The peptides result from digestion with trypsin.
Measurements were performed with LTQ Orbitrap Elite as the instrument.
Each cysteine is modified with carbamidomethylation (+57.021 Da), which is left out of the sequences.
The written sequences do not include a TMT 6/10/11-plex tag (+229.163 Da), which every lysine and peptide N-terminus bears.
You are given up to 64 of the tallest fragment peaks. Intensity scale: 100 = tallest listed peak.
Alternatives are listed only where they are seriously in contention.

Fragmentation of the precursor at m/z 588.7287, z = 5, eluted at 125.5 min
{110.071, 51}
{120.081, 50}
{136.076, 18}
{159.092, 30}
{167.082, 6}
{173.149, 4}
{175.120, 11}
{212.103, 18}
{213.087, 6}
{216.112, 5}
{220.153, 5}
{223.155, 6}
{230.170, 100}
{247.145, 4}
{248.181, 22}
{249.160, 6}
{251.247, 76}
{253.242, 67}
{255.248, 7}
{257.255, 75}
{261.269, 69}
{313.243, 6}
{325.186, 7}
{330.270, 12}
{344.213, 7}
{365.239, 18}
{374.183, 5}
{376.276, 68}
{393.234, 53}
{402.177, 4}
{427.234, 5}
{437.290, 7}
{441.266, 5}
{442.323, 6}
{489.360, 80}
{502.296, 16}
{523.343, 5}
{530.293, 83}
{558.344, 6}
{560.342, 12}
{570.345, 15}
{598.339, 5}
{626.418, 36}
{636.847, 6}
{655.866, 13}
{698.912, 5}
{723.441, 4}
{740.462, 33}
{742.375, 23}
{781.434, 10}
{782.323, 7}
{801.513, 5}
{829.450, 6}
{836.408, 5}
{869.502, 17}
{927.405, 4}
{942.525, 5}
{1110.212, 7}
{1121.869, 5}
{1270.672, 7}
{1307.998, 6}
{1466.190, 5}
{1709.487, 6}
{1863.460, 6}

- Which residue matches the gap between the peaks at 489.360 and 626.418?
  A difference of 137.058 is observed; it matches histidine (H), residue mass 137.059.

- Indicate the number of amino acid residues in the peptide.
  19 residues long.

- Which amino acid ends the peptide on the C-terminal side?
  K = lysine.

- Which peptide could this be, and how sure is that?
  YHPDKPNIFVTGGWENHLK - confident

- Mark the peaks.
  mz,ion
376.276,y_1 +K
489.360,y_2 +L
626.418,y_3 +H
740.462,y_4 +N
869.502,y_5 +E
1270.672,y_9
393.234,b_1 +Y
530.293,b_2 +H
742.375,b_4 +PD
655.866,b_7^2+ +KPN
723.441,y_4-NH3
365.239,a_1
502.296,a_2
212.103,int(PN)
213.087,int(PD)
247.145,int(FV)
325.186,int(PNI)
402.177,int(TGGW)
570.345,int(PDK)
110.071,Imm-H
120.081,Imm-F
136.076,Imm-Y
159.092,Imm-W
230.170,whole tag

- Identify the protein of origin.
  Anaphase-promoting complex subunit 4-like WD40 domain-containing protein (MGAL_10B028271, A0A8B6BXY5), residues 191 to 209.

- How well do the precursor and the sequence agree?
  Referenced to the computed m/z of 588.7285, the error is +0.3 ppm.